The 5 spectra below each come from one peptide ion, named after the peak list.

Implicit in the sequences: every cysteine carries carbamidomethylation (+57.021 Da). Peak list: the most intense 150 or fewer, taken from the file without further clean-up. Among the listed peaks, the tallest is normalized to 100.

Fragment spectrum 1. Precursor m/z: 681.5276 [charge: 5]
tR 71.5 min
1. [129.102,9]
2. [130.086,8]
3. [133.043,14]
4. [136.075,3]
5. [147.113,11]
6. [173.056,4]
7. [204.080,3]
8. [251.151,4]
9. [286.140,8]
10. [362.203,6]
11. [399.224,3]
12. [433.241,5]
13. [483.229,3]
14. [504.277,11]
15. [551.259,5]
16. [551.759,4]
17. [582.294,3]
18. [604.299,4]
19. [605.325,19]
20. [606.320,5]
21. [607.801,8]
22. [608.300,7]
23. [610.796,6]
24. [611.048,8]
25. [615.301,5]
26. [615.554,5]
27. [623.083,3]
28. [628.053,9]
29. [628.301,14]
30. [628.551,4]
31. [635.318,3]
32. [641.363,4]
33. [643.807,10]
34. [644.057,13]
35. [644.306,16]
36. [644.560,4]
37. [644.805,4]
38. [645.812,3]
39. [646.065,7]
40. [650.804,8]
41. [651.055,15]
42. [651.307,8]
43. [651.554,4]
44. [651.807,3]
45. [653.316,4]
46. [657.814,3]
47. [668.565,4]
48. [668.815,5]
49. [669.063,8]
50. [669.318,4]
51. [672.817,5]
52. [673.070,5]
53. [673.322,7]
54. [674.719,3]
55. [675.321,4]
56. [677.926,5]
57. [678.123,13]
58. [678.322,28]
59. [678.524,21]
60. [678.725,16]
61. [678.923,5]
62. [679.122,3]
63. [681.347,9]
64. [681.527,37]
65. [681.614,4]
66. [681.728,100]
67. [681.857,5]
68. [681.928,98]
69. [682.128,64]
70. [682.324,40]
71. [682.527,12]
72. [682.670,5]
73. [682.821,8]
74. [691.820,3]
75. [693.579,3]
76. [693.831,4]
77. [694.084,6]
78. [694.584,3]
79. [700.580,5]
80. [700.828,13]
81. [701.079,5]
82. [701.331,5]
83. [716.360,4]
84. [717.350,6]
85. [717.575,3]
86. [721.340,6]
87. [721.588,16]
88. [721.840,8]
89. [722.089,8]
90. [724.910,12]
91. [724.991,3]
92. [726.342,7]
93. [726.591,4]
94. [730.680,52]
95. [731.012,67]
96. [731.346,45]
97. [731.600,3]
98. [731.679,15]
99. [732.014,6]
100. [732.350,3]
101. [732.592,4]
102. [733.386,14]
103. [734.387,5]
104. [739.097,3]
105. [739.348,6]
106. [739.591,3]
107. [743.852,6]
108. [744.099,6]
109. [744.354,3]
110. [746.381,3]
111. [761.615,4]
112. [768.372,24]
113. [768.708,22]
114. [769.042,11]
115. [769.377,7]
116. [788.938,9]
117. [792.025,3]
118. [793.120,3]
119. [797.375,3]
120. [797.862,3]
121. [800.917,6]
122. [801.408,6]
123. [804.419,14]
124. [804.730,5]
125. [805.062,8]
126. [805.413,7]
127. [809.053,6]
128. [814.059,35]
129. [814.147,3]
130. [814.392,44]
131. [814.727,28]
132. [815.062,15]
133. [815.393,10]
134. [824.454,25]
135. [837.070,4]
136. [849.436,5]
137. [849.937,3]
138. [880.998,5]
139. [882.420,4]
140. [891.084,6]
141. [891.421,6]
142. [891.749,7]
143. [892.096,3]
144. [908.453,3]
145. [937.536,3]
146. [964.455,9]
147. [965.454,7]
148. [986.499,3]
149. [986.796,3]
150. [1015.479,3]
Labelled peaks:
147.113 → y1 +K
362.203 → y4 +SGA
433.241 → y5 +A
504.277 → y6 +A
605.325 → y7 +T
733.386 → y8 +Q
804.419 → y9 +A
964.455 → y10 +C
551.259 → y11^2 +H
607.801 → y12^2 +I
641.363 → b5
908.453 → b15^2
730.680 → b18^3 +CVD
768.372 → b19^3 +I
814.059 → b20^3 +H
891.084 → b22^3 +CA
129.102 → y1-H2O
130.086 → y1-NH3
716.360 → y8-NH3
677.926 → precursor-H2O^5
678.123 → precursor-NH3^5
681.527 → precursor^5
133.043 → C(cam) immonium
551.759 → y11^2 M+1
608.300 → y12^2 M+1
678.322 → precursor-NH3^5 M+1
678.524 → precursor-NH3^5 M+2
678.725 → precursor-NH3^5 M+3
681.728 → precursor^5 M+1
681.928 → precursor^5 M+2
682.128 → precursor^5 M+3
731.012 → b18^3 M+1
731.346 → b18^3 M+2
731.679 → b18^3 M+3
734.387 → y8 M+1
768.708 → b19^3 M+1
769.042 → b19^3 M+2
769.377 → b19^3 M+3
814.392 → b20^3 M+1
814.727 → b20^3 M+2
815.062 → b20^3 M+3
891.421 → b22^3 M+1
891.749 → b22^3 M+2
965.454 → y10 M+1
Peptide: RELLECVVCAARSRDCVDIHCAQTAASGAK (fairly confident)
Calculated monoisotopic mass: 3402.6013 Da; Error: +0.1 ppm

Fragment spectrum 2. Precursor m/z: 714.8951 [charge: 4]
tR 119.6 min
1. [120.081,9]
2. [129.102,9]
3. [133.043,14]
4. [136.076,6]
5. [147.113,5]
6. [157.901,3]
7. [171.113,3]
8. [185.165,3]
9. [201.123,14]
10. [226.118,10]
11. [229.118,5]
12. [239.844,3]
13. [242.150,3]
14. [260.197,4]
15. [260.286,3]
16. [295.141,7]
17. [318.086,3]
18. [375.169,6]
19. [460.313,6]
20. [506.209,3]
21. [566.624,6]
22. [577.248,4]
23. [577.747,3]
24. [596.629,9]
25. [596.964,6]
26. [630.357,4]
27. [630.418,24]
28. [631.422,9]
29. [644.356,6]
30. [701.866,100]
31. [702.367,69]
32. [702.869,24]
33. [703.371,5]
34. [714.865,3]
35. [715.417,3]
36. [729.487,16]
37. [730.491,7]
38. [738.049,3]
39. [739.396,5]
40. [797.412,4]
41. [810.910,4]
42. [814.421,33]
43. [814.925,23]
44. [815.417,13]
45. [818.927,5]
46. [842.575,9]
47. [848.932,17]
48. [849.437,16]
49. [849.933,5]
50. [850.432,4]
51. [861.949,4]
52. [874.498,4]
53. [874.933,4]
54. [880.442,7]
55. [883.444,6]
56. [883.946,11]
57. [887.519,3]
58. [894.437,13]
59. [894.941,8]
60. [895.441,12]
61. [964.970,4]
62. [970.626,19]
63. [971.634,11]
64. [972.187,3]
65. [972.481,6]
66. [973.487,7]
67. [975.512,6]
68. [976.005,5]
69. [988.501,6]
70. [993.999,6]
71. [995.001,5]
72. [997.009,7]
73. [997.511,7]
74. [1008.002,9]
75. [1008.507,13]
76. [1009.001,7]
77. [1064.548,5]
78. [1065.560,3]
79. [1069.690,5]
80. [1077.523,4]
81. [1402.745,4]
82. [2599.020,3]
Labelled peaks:
147.113 → y1 +K
260.197 → y2 +L
460.313 → y4 +SI
630.418 → y6 +GL
729.487 → y7 +V
842.575 → y8 +L
970.626 → y10 +GA
1069.690 → y11 +V
644.356 → b11^2
701.866 → b12^2 +D
814.421 → b14^2 +PQ
894.437 → b15^2 +C
596.629 → b15^3
972.481 → b17^2 +VG
1008.002 → b18^2 +A
1064.548 → b19^2 +L
129.102 → y1-H2O
171.113 → int(GL)
201.123 → int(LS)
226.118 → int(PQ)
229.118 → int(LD)
242.150 → int(LQ)
120.081 → F immonium
133.043 → C(cam) immonium
596.964 → b15^3 M+1
631.422 → y6 M+1
702.367 → b12^2 M+1
702.869 → b12^2 M+2
703.371 → b12^2 M+3
730.491 → y7 M+1
814.925 → b14^2 M+1
894.941 → b15^2 M+1
895.441 → b15^2 M+2
971.634 → y10 M+1
1008.507 → b18^2 M+1
1009.001 → b18^2 M+2
Peptide: ARMAFERALQLDPQCVGALVGLSILK (fairly confident)
Calculated monoisotopic mass: 2855.5514 Da; Error: -0.0 ppm

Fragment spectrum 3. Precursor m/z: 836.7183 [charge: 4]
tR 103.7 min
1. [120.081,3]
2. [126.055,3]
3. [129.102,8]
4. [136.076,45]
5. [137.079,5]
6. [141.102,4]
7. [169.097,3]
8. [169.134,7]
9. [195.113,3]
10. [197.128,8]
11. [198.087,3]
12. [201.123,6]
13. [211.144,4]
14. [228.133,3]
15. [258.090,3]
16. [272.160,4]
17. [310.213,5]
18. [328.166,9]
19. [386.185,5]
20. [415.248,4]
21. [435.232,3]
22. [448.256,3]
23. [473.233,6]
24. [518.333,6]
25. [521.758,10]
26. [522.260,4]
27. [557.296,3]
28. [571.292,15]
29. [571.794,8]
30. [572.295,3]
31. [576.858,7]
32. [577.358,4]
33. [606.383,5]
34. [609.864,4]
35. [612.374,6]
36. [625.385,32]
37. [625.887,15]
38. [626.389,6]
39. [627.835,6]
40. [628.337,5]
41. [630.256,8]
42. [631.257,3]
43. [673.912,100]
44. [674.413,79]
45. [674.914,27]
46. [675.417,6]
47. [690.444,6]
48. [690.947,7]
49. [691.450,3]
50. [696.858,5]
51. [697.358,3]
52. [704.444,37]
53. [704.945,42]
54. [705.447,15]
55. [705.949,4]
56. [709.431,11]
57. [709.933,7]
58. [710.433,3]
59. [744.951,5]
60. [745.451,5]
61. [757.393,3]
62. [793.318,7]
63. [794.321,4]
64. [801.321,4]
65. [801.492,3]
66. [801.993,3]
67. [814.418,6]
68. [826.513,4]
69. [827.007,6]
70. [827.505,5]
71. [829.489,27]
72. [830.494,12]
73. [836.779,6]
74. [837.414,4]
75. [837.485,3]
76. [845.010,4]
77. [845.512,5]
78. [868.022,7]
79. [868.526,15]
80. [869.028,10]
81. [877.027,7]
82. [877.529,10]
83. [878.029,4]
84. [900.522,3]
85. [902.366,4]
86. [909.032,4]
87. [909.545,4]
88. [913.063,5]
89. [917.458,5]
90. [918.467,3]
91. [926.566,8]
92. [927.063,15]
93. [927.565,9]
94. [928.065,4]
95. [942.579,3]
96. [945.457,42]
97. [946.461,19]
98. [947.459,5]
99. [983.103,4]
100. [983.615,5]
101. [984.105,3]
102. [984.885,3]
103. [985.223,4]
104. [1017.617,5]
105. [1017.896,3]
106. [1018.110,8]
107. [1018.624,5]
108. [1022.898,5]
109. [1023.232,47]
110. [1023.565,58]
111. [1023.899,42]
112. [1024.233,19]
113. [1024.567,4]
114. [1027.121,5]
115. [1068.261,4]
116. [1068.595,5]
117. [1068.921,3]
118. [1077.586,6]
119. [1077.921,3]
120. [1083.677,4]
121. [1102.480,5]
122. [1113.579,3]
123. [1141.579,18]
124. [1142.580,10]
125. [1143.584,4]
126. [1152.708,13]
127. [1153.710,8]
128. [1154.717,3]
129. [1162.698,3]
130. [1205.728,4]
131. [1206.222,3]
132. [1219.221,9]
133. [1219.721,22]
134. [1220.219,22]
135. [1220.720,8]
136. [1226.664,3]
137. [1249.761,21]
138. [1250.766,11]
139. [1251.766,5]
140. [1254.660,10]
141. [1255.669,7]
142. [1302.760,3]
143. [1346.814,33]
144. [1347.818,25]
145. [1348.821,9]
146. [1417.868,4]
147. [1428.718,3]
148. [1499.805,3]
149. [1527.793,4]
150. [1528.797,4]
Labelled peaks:
829.489 → y7
415.248 → y7^2
942.579 → y8 +L
1152.708 → y10 +PL
576.858 → y10^2
1249.761 → y11 +P
625.385 → y11^2
1346.814 → y12 +P
673.912 → y12^2
709.431 → y13^2 +A
744.951 → y14^2 +A
801.492 → y15^2 +L
845.010 → y16^2 +S
909.032 → y17^2 +Q
328.166 → b3 +AQQ
757.393 → b7
814.418 → b8 +G
945.457 → b9 +M
473.233 → b9^2
521.758 → b10^2 +P
1141.579 → b11 +V
571.292 → b11^2
1254.660 → b12 +I
627.835 → b12^2
1428.718 → b14 +SS
1527.793 → b15 +V
129.102 → y1-H2O
900.522 → y17-NH3^2
917.458 → a9
1113.579 → a11
1226.664 → a12
1499.805 → a15
141.102 → int(AP-CO)
169.097 → int(AP)
169.134 → int(PV-CO)
195.113 → int(PP)
197.128 → int(PV)
201.123 → int(IS)
211.144 → int(PL)
228.133 → int(VQ)
272.160 → int(SLA)
310.213 → int(PVI)
518.333 → int(PPPLL)
522.260 → b10^2 M+1
571.794 → b11^2 M+1
572.295 → b11^2 M+2
577.358 → y10^2 M+1
625.887 → y11^2 M+1
626.389 → y11^2 M+2
628.337 → b12^2 M+1
674.413 → y12^2 M+1
674.914 → y12^2 M+2
675.417 → y12^2 M+3
709.933 → y13^2 M+1
710.433 → y13^2 M+2
745.451 → y14^2 M+1
801.993 → y15^2 M+1
830.494 → y7 M+1
845.512 → y16^2 M+1
918.467 → a9 M+1
946.461 → b9 M+1
947.459 → b9 M+2
1142.580 → b11 M+1
1143.584 → b11 M+2
1153.710 → y10 M+1
1154.717 → y10 M+2
1250.766 → y11 M+1
1251.766 → y11 M+2
1255.669 → b12 M+1
1347.818 → y12 M+1
1348.821 → y12 M+2
1528.797 → b15 M+1
Peptide: AQQRTATGMPVISSVQSLAAPPPLLPSLTRQK (confident)
Calculated monoisotopic mass: 3342.8446 Da; Error: -0.1 ppm

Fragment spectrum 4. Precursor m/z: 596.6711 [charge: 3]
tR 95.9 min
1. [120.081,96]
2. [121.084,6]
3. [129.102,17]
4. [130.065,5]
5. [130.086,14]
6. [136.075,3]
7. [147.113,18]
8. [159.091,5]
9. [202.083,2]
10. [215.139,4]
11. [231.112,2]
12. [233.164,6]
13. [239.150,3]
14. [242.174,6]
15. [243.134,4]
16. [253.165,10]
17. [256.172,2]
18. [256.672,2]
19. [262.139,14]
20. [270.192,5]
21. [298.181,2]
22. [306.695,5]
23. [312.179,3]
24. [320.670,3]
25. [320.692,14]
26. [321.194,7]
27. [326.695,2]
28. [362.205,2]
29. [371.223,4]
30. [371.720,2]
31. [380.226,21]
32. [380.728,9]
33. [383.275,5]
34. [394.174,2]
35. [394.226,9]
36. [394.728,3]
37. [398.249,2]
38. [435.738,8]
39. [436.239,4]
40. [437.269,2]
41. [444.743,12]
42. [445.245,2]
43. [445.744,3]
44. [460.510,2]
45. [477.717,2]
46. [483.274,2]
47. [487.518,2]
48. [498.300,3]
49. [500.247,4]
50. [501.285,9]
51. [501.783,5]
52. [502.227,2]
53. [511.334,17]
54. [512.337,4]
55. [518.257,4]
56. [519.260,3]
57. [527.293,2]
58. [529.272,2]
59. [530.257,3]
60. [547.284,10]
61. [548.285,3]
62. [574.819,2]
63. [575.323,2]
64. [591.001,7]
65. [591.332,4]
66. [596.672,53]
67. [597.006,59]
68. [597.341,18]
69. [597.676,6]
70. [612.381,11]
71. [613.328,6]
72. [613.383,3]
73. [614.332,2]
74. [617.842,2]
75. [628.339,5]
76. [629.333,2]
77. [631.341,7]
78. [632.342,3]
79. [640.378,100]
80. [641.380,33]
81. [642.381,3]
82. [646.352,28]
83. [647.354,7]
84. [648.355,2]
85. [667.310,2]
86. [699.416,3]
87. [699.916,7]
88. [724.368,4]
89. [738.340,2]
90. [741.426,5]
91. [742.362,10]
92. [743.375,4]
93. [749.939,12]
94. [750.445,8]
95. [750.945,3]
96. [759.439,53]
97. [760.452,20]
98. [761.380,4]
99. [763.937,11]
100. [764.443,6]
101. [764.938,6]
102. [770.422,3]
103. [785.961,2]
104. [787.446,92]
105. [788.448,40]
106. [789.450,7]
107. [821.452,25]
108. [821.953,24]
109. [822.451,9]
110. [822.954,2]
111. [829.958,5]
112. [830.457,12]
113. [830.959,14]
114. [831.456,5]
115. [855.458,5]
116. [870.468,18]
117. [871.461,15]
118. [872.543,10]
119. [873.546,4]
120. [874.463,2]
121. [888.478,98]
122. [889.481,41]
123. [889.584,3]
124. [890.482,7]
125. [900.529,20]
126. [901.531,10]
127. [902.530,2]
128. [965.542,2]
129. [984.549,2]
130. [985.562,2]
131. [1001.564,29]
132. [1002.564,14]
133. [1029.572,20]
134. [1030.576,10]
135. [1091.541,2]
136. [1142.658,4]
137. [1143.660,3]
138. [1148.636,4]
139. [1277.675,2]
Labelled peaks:
147.113 → y1 +K
262.139 → y2 +D
547.284 → y4 +RE
646.352 → y5 +V
759.439 → y6 +L
888.478 → y7 +E
444.743 → y7^2
1001.564 → y8 +I
501.285 → y8^2
1148.636 → y9 +F
574.819 → y9^2
1277.675 → y10 +E
270.192 → b2 +IR
383.275 → b3 +I
511.334 → b4 +Q
256.172 → b4^2
640.378 → b5 +E
320.692 → b5^2
787.446 → b6 +F
394.226 → b6^2
900.529 → b7 +I
1029.572 → b8 +E
1142.658 → b9 +L
699.416 → b11^2 +VR
763.937 → b12^2 +E
821.452 → b13^2 +D
129.102 → y1-H2O
130.086 → y1-NH3
529.272 → y4-H2O
530.257 → y4-NH3
628.339 → y5-H2O
741.426 → y6-H2O
870.468 → y7-H2O
435.738 → y7-H2O^2
253.165 → b2-NH3
312.179 → b5-NH3^2
770.422 → b6-NH3
612.381 → a5
591.001 → precursor-NH3^3
596.672 → precursor^3
215.139 → int(IE-CO)
243.134 → int(IE)
398.249 → int(RIQ)
498.300 → int(ELVR)
500.247 → int(VRED)
527.293 → int(RIQE)
120.081 → F immonium
121.084 → F immonium M+1
321.194 → b5^2 M+1
394.728 → b6^2 M+1
436.239 → y7-H2O^2 M+1
445.245 → y7^2 M+1
445.744 → y7^2 M+2
501.783 → y8^2 M+1
512.337 → b4 M+1
548.285 → y4 M+1
575.323 → y9^2 M+1
591.332 → precursor-NH3^3 M+1
597.006 → precursor^3 M+1
597.341 → precursor^3 M+2
597.676 → precursor^3 M+3
613.383 → a5 M+1
641.380 → b5 M+1
642.381 → b5 M+2
647.354 → y5 M+1
648.355 → y5 M+2
764.443 → b12^2 M+1
764.938 → b12^2 M+2
788.448 → b6 M+1
789.450 → b6 M+2
821.953 → b13^2 M+1
822.451 → b13^2 M+2
822.954 → b13^2 M+3
889.481 → y7 M+1
890.482 → y7 M+2
901.531 → b7 M+1
902.530 → b7 M+2
1002.564 → y8 M+1
1030.576 → b8 M+1
1143.660 → b9 M+1
Peptide: IRIQEFIELVREDK (confident)
Calculated monoisotopic mass: 1786.9941 Da; Error: -1.5 ppm

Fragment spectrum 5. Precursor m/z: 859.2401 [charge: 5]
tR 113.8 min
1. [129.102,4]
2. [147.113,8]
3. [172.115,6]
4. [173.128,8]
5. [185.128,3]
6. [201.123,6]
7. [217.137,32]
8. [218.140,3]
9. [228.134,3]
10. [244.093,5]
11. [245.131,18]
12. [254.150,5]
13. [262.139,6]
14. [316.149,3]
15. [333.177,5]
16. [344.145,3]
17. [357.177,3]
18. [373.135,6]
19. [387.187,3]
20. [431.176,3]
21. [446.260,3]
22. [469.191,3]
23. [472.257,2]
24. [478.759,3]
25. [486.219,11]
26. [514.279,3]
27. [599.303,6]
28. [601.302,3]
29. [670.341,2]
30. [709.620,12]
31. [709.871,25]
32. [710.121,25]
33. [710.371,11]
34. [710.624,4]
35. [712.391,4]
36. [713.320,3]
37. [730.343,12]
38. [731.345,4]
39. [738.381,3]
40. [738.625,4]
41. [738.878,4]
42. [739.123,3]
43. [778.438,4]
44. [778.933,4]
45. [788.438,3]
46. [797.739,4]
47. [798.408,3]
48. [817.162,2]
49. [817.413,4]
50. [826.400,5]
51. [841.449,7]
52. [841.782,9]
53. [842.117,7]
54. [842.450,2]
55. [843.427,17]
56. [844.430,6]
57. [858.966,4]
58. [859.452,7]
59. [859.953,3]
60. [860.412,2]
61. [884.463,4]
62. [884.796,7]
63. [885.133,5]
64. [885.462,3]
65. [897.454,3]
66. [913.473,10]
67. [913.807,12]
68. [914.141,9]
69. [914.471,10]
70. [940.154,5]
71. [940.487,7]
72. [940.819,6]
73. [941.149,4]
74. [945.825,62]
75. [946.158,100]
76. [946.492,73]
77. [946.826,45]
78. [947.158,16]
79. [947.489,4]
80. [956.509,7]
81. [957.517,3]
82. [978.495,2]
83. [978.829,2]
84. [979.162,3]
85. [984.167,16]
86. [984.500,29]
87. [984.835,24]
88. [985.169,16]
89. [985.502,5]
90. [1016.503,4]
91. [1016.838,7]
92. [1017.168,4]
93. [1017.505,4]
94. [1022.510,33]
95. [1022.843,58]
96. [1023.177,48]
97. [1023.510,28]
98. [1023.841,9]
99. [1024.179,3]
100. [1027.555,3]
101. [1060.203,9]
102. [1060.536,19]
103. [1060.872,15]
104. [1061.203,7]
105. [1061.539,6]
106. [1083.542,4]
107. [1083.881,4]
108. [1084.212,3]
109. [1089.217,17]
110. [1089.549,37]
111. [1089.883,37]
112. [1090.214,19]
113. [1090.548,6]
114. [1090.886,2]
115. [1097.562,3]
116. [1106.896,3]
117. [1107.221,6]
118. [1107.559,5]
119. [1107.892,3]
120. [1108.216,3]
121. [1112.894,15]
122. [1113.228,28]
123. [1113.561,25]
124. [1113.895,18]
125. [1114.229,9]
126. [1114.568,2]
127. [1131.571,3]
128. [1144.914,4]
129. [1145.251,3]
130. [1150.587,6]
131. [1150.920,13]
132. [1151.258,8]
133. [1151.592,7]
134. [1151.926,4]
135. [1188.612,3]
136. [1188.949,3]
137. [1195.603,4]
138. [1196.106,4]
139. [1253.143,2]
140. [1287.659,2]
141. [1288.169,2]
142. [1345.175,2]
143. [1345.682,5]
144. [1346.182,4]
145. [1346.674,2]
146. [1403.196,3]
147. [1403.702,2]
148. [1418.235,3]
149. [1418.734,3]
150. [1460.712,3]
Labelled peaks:
147.113 → y1 +K
262.139 → y2 +D
333.177 → y3 +A
446.260 → y4 +L
778.438 → y14^2
841.449 → y22^3
884.463 → y23^3 +E
913.473 → y24^3 +S
1418.235 → y25^2 +P
945.825 → y25^3
984.167 → y26^3 +D
1022.510 → y27^3 +D
1060.203 → y28^3 +L
1089.217 → y29^3 +S
1112.894 → y30^3 +A
1150.587 → y31^3 +L
245.131 → b2 +MI
472.257 → b4 +IN
601.302 → b5 +E
730.343 → b6 +E
843.427 → b7 +L
956.509 → b8 +L
1027.555 → b9 +A
129.102 → y1-H2O
316.149 → y3-NH3
713.320 → b6-NH3
826.400 → b7-NH3
1097.562 → b10-NH3
217.137 → a2
173.128 → int(SL-CO)
185.128 → int(LA)
201.123 → int(SL)
228.134 → int(IN)
244.093 → int(NE)
344.145 → int(LDD)
357.177 → int(INE)
373.135 → int(NEE)
387.187 → int(ASLD)
431.176 → int(SLDD)
486.219 → int(INEE)
218.140 → a2 M+1
731.345 → b6 M+1
778.933 → y14^2 M+1
841.782 → y22^3 M+1
842.117 → y22^3 M+2
842.450 → y22^3 M+3
844.430 → b7 M+1
884.796 → y23^3 M+1
885.133 → y23^3 M+2
885.462 → y23^3 M+3
913.807 → y24^3 M+1
914.141 → y24^3 M+2
914.471 → y24^3 M+3
946.158 → y25^3 M+1
946.492 → y25^3 M+2
946.826 → y25^3 M+3
957.517 → b8 M+1
984.500 → y26^3 M+1
984.835 → y26^3 M+2
985.169 → y26^3 M+3
1022.843 → y27^3 M+1
1023.177 → y27^3 M+2
1023.510 → y27^3 M+3
1060.536 → y28^3 M+1
1060.872 → y28^3 M+2
1061.203 → y28^3 M+3
1089.549 → y29^3 M+1
1089.883 → y29^3 M+2
1090.214 → y29^3 M+3
1113.228 → y30^3 M+1
1113.561 → y30^3 M+2
1113.895 → y30^3 M+3
1150.920 → y31^3 M+1
1151.258 → y31^3 M+2
1151.592 → y31^3 M+3
1418.734 → y25^2 M+1
Peptide: MIINEELLASLDDPSECAILHRSEPTRMQALALQLADK (confident)
Calculated monoisotopic mass: 4291.1651 Da; Error: -0.2 ppm

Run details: This sample is of Trichoplusia ni origin. The sample: strain: High Five cells; material: purified recombinant human UBR4/KCMF1/CALM1 complex with copurified insect proteins; extract: HisTrap affinity and size-exclusion purification. Proteolytic enzyme: trypsin. Which instrument and fragmentation? Orbitrap Exploris 480 and HCD.